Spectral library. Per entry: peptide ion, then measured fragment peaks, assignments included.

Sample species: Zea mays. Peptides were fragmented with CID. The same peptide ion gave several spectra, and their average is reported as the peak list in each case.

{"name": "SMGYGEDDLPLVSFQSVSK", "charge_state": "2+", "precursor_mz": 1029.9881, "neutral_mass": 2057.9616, "MZ": [782.392, 1091.595, 968.354, 889.902, 920.941, 855.271, 950.343, 881.460, 695.362, 1020.970, 1277.554, 625.218, 940.358, 548.296, 420.238, 411.163, 740.245, 750.283, 837.261, 439.157, 892.426, 1204.680, 607.209, 637.200, 994.543, 1178.493], "rel_int": [100, 98, 59, 56, 30, 27, 24, 23, 20, 19, 16, 16, 15, 15, 15, 14, 14, 13, 13, 13, 12, 11, 9, 9, 8, 8], "label": ["y7", "y10", "b9", "", "y17^2+", "b8", "b9-H2O", "y8", "y6", "p-H2O^2+", "b12", "b6", "a9", "y5", "y4", "a4", "b7", "", "b8-H2O", "b4", "y16^2+", "y11", "b6-H2O", "", "y9", "b11"]}
Conf.: 0.99

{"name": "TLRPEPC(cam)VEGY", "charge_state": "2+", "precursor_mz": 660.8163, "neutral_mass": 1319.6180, "MZ": [1096.511, 910.353, 953.474, 854.406, 597.327, 1080.454, 1009.418, 1082.513, 649.357, 865.432, 1009.483, 763.399, 778.399, 952.463, 724.285, 997.566, 315.160, 925.481, 652.839, 371.235, 605.299, 541.761, 1139.543, 548.758, 499.281, 413.711, 1078.502, 950.392, 539.750, 803.338, 239.098, 1209.590, 227.171, 414.223, 680.299, 477.239, 199.178, 244.124, 570.771, 464.277, 551.260, 704.272, 431.737, 633.237, 294.176, 350.128, 592.336, 795.331, 651.164, 900.512, 715.439, 694.380, 505.217, 765.397, 314.201, 829.479, 368.140, 653.287, 561.262, 1054.530, 570.271, 582.760, 535.316, 286.134], "rel_int": [100, 66, 40, 35, 33, 32, 31, 30, 25, 24, 21, 19, 15, 14, 13, 13, 11, 11, 10, 10, 9, 9, 8, 8, 8, 8, 8, 8, 7, 7, 7, 7, 7, 6, 6, 6, 6, 6, 5, 5, 5, 5, 5, 5, 5, 5, 5, 5, 4, 4, 4, 4, 4, 4, 4, 4, 4, 3, 3, 3, 3, 3, 3, 3], "label": ["", "", "b8", "b7", "b5", "", "", "b9", "", "", "", "", "", "", "y6", "", "", "a8", "", "b3", "", "b9^2+", "b10", "", "", "", "", "", "", "", "y2", "", "", "", "", "b8^2+", "", "", "", "", "", "", "", "", "", "y3-H2O", "", "", "", "", "", "b6", "", "", "", "", "y3", "", "b10-H2O^2+", "a9", "b10^2+", "", "", "internal VEG"]}
Conf.: 0.99

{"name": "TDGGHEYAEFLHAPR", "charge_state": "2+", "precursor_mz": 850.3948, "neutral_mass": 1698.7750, "MZ": [742.351, 597.218, 841.379, 468.176, 940.485, 1220.497, 1103.557, 760.279, 869.450, 714.330, 732.281, 480.258, 1232.578, 685.821, 785.356, 740.411, 343.200, 593.336, 1234.597, 569.218, 831.319, 440.186, 960.351, 853.523], "rel_int": [100, 91, 83, 70, 67, 67, 66, 58, 57, 56, 54, 52, 43, 41, 39, 39, 34, 29, 29, 25, 21, 19, 18, 9], "label": ["y13^2+", "b6", "p-H2O^2+", "b5", "y8", "b11", "y9", "b7", "y7", "", "a7", "y4", "y10", "", "", "y6", "y3", "y5", "", "a6", "b8", "a5", "b9", ""]}
Conf.: 0.99

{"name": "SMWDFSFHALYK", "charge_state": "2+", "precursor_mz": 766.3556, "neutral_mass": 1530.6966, "MZ": [657.311, 865.446, 1127.540, 1012.512, 768.052, 631.347, 778.412, 948.450, 648.797, 520.177, 768.401, 877.408, 1313.617, 956.000, 874.453, 494.287, 870.948, 645.825, 423.254, 723.330, 310.168, 757.338, 302.108, 818.372, 667.244, 722.830, 1222.522, 1109.443, 1038.399, 725.369, 1061.533, 891.366, 639.250, 405.155, 1004.459, 806.425, 539.284, 564.269, 632.307, 507.262], "rel_int": [100, 59, 58, 46, 42, 33, 31, 29, 28, 27, 23, 23, 23, 22, 20, 18, 17, 17, 16, 16, 15, 15, 14, 13, 13, 12, 12, 12, 12, 12, 11, 11, 10, 10, 9, 9, 9, 9, 8, 8], "label": ["y10^2+", "y7", "y9", "y8", "", "y5", "y6", "", "y10-NH3^2+", "b4", "", "", "y10", "", "", "y4", "", "", "y3", "y11^2+ iso1", "y2", "p-H2O^2+", "internal WD", "", "b5", "y11^2+", "b10", "b9", "b8", "", "", "", "a5", "b3", "", "", "", "y9^2+", "", ""]}
Conf.: 0.99